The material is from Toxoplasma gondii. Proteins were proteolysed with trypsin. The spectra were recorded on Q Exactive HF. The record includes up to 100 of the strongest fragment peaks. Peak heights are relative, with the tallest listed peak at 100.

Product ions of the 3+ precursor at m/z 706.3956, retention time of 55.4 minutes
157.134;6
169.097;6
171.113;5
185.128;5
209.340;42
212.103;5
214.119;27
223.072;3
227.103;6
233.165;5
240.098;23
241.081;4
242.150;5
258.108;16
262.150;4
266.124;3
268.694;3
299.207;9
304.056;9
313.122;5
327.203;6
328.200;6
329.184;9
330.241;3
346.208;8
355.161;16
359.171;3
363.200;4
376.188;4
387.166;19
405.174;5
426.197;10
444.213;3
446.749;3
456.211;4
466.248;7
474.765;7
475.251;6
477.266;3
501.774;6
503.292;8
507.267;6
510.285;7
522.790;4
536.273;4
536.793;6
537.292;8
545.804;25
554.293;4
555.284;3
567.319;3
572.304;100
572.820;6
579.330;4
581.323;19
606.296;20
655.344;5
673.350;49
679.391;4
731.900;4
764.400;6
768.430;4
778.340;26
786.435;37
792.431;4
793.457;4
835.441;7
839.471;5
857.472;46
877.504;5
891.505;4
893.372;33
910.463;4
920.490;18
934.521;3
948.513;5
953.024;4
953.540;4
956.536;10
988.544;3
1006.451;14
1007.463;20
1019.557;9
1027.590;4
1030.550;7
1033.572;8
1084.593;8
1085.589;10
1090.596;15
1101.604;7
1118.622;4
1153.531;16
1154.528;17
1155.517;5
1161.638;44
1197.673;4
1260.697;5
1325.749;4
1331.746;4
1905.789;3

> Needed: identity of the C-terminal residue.
Lysine, written K.

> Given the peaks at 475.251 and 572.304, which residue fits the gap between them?
Spacing 97.053 -> proline (P), residue mass 97.053.

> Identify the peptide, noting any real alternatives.
1) AAALQTVHQLGAVALTPEQAK	99%

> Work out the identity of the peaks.
572.304 is y5; 673.350 is y6; 857.472 is y8; 1161.638 is b12; 786.435 is y7; 214.119 is b3; 545.804 is b11(2+); 581.323 is b12(2+); 920.490 is b9; 355.161 is PEQ internal; 1090.596 is b11; 1085.589 is y11 isotope; 956.536 is y9; 426.197 is PEQA internal; 299.207 is a4; 329.184 is y3-17; 1033.572 is b10; 1084.593 is y11; 346.208 is y3; 537.292 is b11-17(2+); 572.820 is b12-17(2+); 327.203 is b4; 157.134 is AL-28 internal; 475.251 is y4; 328.200 is y3-18; 536.793 is b11-18(2+); 227.103 is PE internal; 655.344 is y6-18; 1260.697 is b13; 171.113 is LG internal; 839.471 is y8-18; 242.150 is LQ internal; 185.128 is AL internal; 1325.749 is y13; 1197.673 is y12; 731.900 is y14(2+); 554.293 is y5-18; 768.430 is y7-18; 1331.746 is b14; 792.431 is b8; 1027.590 is y10; 456.211 is TPEQ internal; 555.284 is y5-17; 266.124 is HQ internal
Probable second peptide in the scan: EQFLDGDGWTSR (2+), giving 258.108 is b2; 262.150 is y2; 363.200 is y3; 405.174 is b3; 606.296 is y5; 893.372 is y8; 1006.451 is y9; 1153.531 is y10